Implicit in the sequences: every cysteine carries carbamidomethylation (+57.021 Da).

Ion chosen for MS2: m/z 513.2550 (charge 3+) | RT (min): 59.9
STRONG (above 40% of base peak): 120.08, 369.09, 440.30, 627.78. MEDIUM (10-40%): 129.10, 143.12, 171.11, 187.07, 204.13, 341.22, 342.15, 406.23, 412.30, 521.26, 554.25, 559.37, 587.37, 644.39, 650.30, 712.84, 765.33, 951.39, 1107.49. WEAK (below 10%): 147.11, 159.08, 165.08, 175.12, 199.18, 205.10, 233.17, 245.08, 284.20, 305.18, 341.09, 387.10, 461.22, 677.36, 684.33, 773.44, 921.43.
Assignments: 147.11 [y1], 204.13 [y2], 305.18 [y3], 406.23 [y4], 521.26 [y5], 650.30 [y6], 765.33 [y7], 951.39 [y9], 461.22 [y13+++], 440.30 [b4], 587.37 [b5], 644.39 [b6], 773.44 [b7], 129.10 [y1-H2O], 412.30 [a4], 559.37 [a5], 143.12 [internal-IG-CO], 159.08 [internal-TG], 171.11 [internal-IG], 187.07 [internal-GE], 205.10 [internal-FG], 245.08 [internal-ED], 284.20 [internal-IGL], 120.08 [F immonium]
Best match: RIGLFGEDEDTTGK, probability 99%
PTMs: none
Chemical formula: C65H104N18O25
Theoretical neutral mass: 1536.7420 Da
Precursor mass error: +0.8 ppm
Intensity explained: 59%
Observed mass: 1536.743 Da
Residues the ladder does not order: I2-L4

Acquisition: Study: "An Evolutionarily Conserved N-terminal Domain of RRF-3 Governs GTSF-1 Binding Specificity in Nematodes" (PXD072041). Species listed for the study: Caenorhabditis briggsae and Pristionchus pacificus. Sample details: material: whole animals (gravid adults); genotype: wild type; treatment: IgG control (rabbit IgG); time: adult; extract: immunoprecipitation. Digestion protease: trypsin. MS2 spectra: HCD, acquired on Q Exactive Plus.